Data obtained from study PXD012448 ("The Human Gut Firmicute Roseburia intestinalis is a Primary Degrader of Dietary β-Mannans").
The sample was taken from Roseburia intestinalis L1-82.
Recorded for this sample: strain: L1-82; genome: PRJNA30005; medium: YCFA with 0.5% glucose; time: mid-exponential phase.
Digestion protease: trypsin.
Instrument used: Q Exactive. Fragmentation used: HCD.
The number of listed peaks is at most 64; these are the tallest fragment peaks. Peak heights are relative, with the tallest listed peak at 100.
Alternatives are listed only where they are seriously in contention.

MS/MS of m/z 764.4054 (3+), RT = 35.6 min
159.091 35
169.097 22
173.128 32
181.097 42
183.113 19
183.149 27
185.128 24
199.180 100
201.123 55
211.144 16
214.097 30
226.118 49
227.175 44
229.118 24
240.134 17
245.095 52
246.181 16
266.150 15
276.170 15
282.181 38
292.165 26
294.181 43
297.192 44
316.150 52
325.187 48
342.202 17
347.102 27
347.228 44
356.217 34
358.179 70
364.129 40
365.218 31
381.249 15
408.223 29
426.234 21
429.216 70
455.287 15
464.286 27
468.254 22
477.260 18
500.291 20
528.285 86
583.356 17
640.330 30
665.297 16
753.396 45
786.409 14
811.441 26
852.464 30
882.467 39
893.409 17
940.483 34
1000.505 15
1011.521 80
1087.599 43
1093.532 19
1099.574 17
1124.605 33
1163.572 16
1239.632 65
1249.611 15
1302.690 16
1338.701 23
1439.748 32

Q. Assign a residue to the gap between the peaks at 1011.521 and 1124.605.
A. Between the peaks lies a gap of 113.084, matching leucine or isoleucine (L/I), for which the residue mass is 113.084.

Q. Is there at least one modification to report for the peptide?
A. Yes. Modification list: oxidation on M1.

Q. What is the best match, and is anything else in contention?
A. M(ox)PIAVPAGVTVDIAENNHVTVK
Est. probability: 99%
Next best: none found

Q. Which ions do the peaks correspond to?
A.
181.10 → b2-CH4SO+
226.12 → internal PAG
245.10 → b2+
246.18 → y2+
282.18 → internal PIA
294.18 → b3-CH4SO+
316.15 → internal TVD
325.19 → internal VPAG
347.23 → y3+
358.18 → b3+
365.22 → b4-CH4SO+
381.25 → internal PIAV
426.23 → internal PAGVT
429.22 → b4+
464.29 → b5-CH4SO+
500.29 → a5+
528.29 → b5+
583.36 → y5+
753.40 → b8+
811.44 → y7+
852.46 → b9+
882.47 → y17++
940.48 → y8+
1011.52 → y9+
1124.61 → y10+
1239.63 → y11+
1338.70 → y12+
1439.75 → y13+

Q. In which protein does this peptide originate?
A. Large ribosomal subunit protein uL6 (rplF, A0AAQ2UDQ9), residues 7 to 28.

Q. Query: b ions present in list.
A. b2, b3, b4, b5, b8 and b9.

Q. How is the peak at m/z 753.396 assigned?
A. m/z: 753.396 | Ion: b8+ | Description: the first 8 residues (MPIAVPAG), charge 1+

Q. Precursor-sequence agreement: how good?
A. The expected m/z is 764.4070, making the error -2.1 ppm.